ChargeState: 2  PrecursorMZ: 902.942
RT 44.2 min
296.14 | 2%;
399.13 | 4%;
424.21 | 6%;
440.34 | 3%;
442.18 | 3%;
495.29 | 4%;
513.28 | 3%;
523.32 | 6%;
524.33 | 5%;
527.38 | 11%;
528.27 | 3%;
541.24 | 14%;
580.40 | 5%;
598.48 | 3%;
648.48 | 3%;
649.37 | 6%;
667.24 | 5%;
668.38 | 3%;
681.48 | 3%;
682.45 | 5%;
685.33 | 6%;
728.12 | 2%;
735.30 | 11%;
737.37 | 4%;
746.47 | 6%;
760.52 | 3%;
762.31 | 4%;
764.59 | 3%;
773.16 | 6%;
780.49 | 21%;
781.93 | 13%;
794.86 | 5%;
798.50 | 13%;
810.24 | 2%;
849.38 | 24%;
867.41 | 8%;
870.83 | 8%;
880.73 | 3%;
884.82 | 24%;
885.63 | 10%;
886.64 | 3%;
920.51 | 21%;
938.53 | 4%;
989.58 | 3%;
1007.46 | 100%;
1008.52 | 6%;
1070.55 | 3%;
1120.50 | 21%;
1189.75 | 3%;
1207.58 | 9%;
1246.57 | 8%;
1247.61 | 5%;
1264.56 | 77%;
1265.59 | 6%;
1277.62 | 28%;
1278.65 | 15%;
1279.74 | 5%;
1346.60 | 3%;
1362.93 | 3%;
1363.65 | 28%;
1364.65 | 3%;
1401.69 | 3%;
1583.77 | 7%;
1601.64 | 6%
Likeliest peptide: EIAQVGSISANSDESIGK [90%]
Mods: none | Elemental formula: C74H125N21O31 | Share of listed intensity explained: 72% | Backbone bonds with an ion: 12 of 17 | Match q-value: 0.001
Labelled peaks:
296.14 | 2% = b(3)-H2O+;
399.13 | 4% = none;
424.21 | 6% = b(4)-H2O+;
440.34 | 3% = none;
442.18 | 3% = b(4)+;
495.29 | 4% = none;
513.28 | 3% = a(5)+;
523.32 | 6% = b(5)-H2O+;
524.33 | 5% = none;
527.38 | 11% = none;
528.27 | 3% = none;
541.24 | 14% = b(5)+;
580.40 | 5% = b(6)-H2O+;
598.48 | 3% = none;
648.48 | 3% = none;
649.37 | 6% = none;
667.24 | 5% = b(7)-H2O+;
668.38 | 3% = none;
681.48 | 3% = none;
682.45 | 5% = y(14)++;
685.33 | 6% = b(7)+;
728.12 | 2% = none;
735.30 | 11% = y(7)+;
737.37 | 4% = none;
746.47 | 6% = y(15)++;
760.52 | 3% = none;
762.31 | 4% = none;
764.59 | 3% = none;
773.16 | 6% = none;
780.49 | 21% = b(8)-H2O+;
781.93 | 13% = y(16)++;
794.86 | 5% = none;
798.50 | 13% = b(8)+;
810.24 | 2% = none;
849.38 | 24% = y(8)+;
867.41 | 8% = b(9)-H2O+;
870.83 | 8% = none;
880.73 | 3% = none;
884.82 | 24% = none;
885.63 | 10% = none;
886.64 | 3% = none;
920.51 | 21% = y(9)+;
938.53 | 4% = b(10)-H2O+;
989.58 | 3% = y(10)-H2O+;
1007.46 | 100% = y(10)+;
1008.52 | 6% = y(10)+ iso1;
1070.55 | 3% = b(11)+;
1120.50 | 21% = y(11)+;
1189.75 | 3% = none;
1207.58 | 9% = y(12)+;
1246.57 | 8% = y(13)-H2O+;
1247.61 | 5% = none;
1264.56 | 77% = y(13)+;
1265.59 | 6% = y(13)+ iso1;
1277.62 | 28% = none;
1278.65 | 15% = none;
1279.74 | 5% = none;
1346.60 | 3% = y(14)-NH3+;
1362.93 | 3% = none;
1363.65 | 28% = y(14)+;
1364.65 | 3% = y(14)+ iso1;
1401.69 | 3% = b(14)+;
1583.77 | 7% = b(16)-H2O+;
1601.64 | 6% = b(16)+

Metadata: Filter protein extraction (SDS, sonication, TCA precipitation), SDS-PAGE with ten gel slices per lane, in-gel trypsin digestion; C18 nanoLC (82 min gradient) on LTQ Orbitrap Elite, CID top 20 DDA. Conditions of this sample: organism: groundwater microbial community; material: filtered groundwater biomass; setting: high-CO2 cold-water geyser groundwater; extract: SDS protein extract, in-gel tryptic digest. The proteins were cleaved with trypsin. Fragment spectra were generated by CID and measured on LTQ Orbitrap Elite. MS2 resolution: low (0.5 m/z tolerance).